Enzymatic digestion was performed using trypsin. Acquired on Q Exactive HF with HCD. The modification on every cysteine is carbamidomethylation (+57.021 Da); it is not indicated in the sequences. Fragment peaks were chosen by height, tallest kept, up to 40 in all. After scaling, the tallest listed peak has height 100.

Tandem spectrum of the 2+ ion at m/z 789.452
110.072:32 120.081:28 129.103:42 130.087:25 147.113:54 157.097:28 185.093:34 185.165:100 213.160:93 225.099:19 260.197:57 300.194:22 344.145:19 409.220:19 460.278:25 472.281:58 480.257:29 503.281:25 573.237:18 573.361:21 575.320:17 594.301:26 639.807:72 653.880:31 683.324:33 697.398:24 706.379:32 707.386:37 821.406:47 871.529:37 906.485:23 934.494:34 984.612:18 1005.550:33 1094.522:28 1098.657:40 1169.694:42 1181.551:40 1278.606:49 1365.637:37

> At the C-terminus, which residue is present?
Lysine, symbol K.

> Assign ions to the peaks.
147.113,y1
260.197,y2
460.278,y4
573.361,y5
871.529,y8
984.612,y9
1098.657,y10
1169.694,y11
653.880,y12^2
697.398,y13^2
409.220,b4
480.257,b5
594.301,b6
707.386,b7
906.485,b9
1005.550,b10
503.281,b10^2
129.103,y1-H2O
130.087,y1-NH3
185.165,int. VL-CO
213.160,int. VL
225.099,int. SH
110.072,Imm-H

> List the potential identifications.
LASHANIAQVLAELK
ID confidence: 99%
Other candidates: none close

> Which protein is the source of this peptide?
AP complex subunit beta (ap2b1, Q6NYJ9), residues 345 to 359.

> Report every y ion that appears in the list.
y1, y2, y4, y5, y8, y9, y10, y11, y12 and y13.

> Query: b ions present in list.
b4, b5, b6, b7, b9 and b10.

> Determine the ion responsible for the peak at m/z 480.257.
m/z 480.257 is b5: the first 5 residues (LASHA), charge 1+.